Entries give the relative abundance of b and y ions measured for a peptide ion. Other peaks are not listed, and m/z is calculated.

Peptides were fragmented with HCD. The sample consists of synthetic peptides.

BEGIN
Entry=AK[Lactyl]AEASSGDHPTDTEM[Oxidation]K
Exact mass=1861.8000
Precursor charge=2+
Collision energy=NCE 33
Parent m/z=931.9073
         M/Z      rel_int   annotation
     147.113           10           y1
     272.160          100           b2
     294.148           16           y2
     343.198           47           b3
     472.240           26           b4
     524.238           14           y4
     543.277            8           b5
     774.363           21           b8
     837.366           40           y7
     974.425            9           y8
    1026.449           22          b10
    1233.505           15          y11
    1320.537           15          y12
    1391.574           10          y13
    1591.654           10          y15
END

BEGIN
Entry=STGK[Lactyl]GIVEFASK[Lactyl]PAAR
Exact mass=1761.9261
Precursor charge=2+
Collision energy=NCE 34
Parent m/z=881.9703
         M/Z      rel_int   annotation
     175.119           14           y1
     189.087            6           b2
     246.156            3           y2
     317.193            1           y3
     414.246           42           y4
     446.225            7           b4
     503.246            9           b5
     614.362            9           y5
     616.330            5           b6
     659.362            1        y12++
     701.394           22           y6
     715.398            1           b7
     772.431           27           y7
     844.441            2           b8
     919.500           44           y8
     991.509            1           b9
    1048.542           64           y9
    1147.611          100          y10
    1260.695           16          y11
    1317.716           63          y12
    1517.832            1          y13
    1574.854            3          y14
END

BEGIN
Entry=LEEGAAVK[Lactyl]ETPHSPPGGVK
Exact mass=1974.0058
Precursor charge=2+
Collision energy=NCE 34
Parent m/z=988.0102
         M/Z      rel_int   annotation
     147.113            5           y1
     243.134           19           b2
     360.224            5           y4
     457.277           17           y5
     500.235            5           b5
     554.330          100           y6
     571.272           10           b6
     641.362           28           y7
     778.421            9           y8
     875.473           43           y9
     976.521           18          y10
    1105.564           17          y11
    1305.680           41          y12
    1404.748           14          y13
    1475.785           15          y14
END

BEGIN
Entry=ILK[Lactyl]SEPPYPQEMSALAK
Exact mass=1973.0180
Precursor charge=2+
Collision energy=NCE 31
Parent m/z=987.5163
         M/Z      rel_int   annotation
     147.113           11           y1
     218.150           10           y2
     227.175            7           b2
     331.234            7           y3
     402.271            2           y4
     427.292           32           b3
     439.226            1         y8++
     487.752            3         y9++
     489.303            5           y5
     514.324            7           b4
     569.284            1        y10++
     613.327            2        b10++
     620.344            5           y6
     643.366            6           b5
     666.337           55        y12++
     730.858            1        y13++
     740.419            1           b6
     749.386            1           y7
     774.374            1        y14++
     822.403            2        b14++
     878.945            2        b15++
     974.498           31           y9
    1000.535            3           b8
    1137.561            6          y10
    1234.614           17          y11
    1331.666          100          y12
    1460.709            2          y13
    1547.741            7          y14
END

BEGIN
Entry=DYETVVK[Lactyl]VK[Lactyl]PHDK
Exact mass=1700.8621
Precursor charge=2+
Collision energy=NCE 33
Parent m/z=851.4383
         M/Z      rel_int   annotation
     147.113            5           y1
     262.140            6           y2
     279.098           34           b2
     399.199           20           y3
     408.140           20           b3
     496.251          100           y4
     498.280            4         y7++
     509.188           18           b4
     547.814            7         y8++
     608.256            8           b5
     696.367           25           y5
     707.325            5           b6
     795.436           28           y6
     907.441            3           b7
     995.552           48           y7
    1094.620           65           y8
    1193.689           22           y9
    1294.737           16          y10
    1423.779            3          y11
END

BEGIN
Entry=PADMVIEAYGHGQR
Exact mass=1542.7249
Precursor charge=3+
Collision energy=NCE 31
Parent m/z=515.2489
         M/Z      rel_int   annotation
     169.097           63           b2
     175.119           29           y1
     249.133           29         y4++
     277.643           16         y5++
     284.124           77           b3
     303.178            8           y2
     359.175           12         y6++
     360.199           53           y3
     394.694           26         y7++
     415.165           40           b4
     459.215           27         y8++
     497.258           50           y4
     514.233           49           b5
     515.757           50         y9++
     554.279          100           y5
     565.291           16        y10++
     592.774            3        b11++
     627.317           14           b6
     630.811           11        y11++
     685.314            1        b13++
     688.325           21        y12++
     717.343           73           y6
     723.843           14        y13++
     756.360           12           b7
     788.380           74           y7
     827.397            9           b8
     917.422           87           y8
     990.460            1           b9
    1030.506           55           y9
    1129.575            8          y10
    1260.615            1          y11
END

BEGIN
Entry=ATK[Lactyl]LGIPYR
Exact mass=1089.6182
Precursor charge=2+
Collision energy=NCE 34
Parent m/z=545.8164
         M/Z      rel_int   annotation
     173.092            6           b2
     175.119           33           y1
     338.182            2           y2
     373.208           11           b3
     435.235           42           y3
     459.774            2         y7++
     543.314            3           b5
     548.319            8           y4
     605.341          100           y5
     718.425           70           y6
     918.541           25           y7
END

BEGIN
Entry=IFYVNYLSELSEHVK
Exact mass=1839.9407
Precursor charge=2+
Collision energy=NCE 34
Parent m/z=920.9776
         M/Z      rel_int   annotation
     147.113           12           y1
     246.181            5           y2
     261.160          100           b2
     383.240           24           y3
     424.223           40           b3
     512.283            9           y4
     523.292            5           b4
     599.315           22           y5
     637.334            3           b5
     712.399           17           y6
     800.398            7           b6
     841.441           14           y7
     928.473           64           y8
    1041.557           49           y9
    1204.621           34          y10
    1318.664           77          y11
    1417.732           27          y12
    1580.796           17          y13
END

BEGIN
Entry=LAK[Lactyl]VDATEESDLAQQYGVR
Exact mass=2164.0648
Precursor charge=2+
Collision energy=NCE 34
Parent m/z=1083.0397
         M/Z      rel_int   annotation
     175.119           29           y1
     185.128            7           b2
     331.209           16           y3
     385.245          100           b3
     484.313            5           b4
     494.272           11           y4
     622.331            9           y5
     750.389           18           y6
     821.426           20           y7
     934.510           26           y8
    1049.537            8           y9
    1136.569           21          y10
    1265.612           18          y11
    1394.655           13          y12
    1495.702           14          y13
    1566.740           16          y14
    1681.766           19          y15
    1780.835            9          y16
END

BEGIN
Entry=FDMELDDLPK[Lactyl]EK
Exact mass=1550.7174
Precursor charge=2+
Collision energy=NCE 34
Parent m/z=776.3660
         M/Z      rel_int   annotation
     147.113           18           y1
     263.103           38           b2
     276.155            5           y2
     394.143            8           b3
     476.271            6           y3
     523.186            7           b4
     573.324          100           y4
     686.408           21           y5
     801.435           14           y6
     916.462           24           y7
    1029.546           35           y8
    1158.589           12           y9
END

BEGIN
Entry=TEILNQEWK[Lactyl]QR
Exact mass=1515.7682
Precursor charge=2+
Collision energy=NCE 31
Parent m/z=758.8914
         M/Z      rel_int   annotation
     175.119           21           y1
     231.098          100           b2
     303.178           14           y2
     344.182           41           b3
     457.266            7           b4
     473.741            2         y6++
     503.294           22           y3
     530.762            2         y7++
     571.309            3           b5
     587.304            1         y8++
     643.846            1         y9++
     689.373           29           y4
     699.367            1           b6
     708.367            1        y10++
     818.416           26           y5
     828.410            1           b7
     946.474           19           y6
    1014.489            1           b8
    1060.517           49           y7
    1173.601           36           y8
    1214.605            1           b9
    1286.685           10           y9
END